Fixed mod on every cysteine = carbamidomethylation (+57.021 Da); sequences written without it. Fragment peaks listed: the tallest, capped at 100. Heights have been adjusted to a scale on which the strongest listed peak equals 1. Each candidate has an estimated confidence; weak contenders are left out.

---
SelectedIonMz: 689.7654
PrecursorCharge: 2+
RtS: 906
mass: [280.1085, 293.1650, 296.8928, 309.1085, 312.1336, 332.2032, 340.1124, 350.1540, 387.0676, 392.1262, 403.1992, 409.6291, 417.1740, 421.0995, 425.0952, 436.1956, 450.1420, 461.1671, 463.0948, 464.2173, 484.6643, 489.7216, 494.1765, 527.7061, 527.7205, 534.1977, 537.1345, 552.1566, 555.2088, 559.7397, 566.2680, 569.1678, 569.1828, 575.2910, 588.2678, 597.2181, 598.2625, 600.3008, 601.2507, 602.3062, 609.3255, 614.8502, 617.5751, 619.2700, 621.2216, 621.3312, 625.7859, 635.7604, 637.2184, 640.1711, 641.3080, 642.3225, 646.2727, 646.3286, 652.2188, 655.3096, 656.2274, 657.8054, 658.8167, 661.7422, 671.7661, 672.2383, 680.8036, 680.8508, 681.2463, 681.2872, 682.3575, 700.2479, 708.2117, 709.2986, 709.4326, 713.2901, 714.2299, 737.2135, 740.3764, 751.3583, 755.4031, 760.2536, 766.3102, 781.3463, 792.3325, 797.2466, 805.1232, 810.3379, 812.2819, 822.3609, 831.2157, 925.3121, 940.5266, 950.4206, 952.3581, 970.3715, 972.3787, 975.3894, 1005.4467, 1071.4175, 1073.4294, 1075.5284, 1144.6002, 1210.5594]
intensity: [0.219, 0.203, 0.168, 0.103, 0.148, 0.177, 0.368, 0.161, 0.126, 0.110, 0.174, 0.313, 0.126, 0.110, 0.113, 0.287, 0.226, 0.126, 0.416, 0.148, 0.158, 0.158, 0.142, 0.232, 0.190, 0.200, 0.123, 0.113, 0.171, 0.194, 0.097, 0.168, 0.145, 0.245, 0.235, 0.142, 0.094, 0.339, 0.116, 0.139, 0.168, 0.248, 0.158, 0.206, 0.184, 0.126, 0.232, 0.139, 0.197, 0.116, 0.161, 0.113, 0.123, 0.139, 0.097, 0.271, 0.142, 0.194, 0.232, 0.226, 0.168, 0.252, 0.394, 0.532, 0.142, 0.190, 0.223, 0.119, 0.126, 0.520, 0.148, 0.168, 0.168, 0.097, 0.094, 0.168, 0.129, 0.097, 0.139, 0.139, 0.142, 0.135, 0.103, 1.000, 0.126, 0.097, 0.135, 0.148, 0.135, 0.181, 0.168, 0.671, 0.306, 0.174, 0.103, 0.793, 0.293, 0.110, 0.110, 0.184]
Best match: CFTCTGTDCTR (99%)
Molecular formula: C52H83N17O21S3
Calculated mass: 1377.5112 Da
Bonds covered: 5 of 10
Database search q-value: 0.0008
Precursor neutral mass: 1377.516 Da
Explained peaks:
280.11: a2
436.20: y3
534.20: y4-NH3
569.18: b4
652.22: b5-H2O
681.25: precursor-NH3++
709.30: y6
792.33: y7-H2O
810.34: y7
925.31: b8-H2O
952.36: y8-H2O
970.37: y8
1071.42: y9

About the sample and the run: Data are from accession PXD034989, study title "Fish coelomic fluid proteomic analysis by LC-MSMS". Enzyme used for proteolysis: trypsin. Acquisition instrument: timsTOF Pro.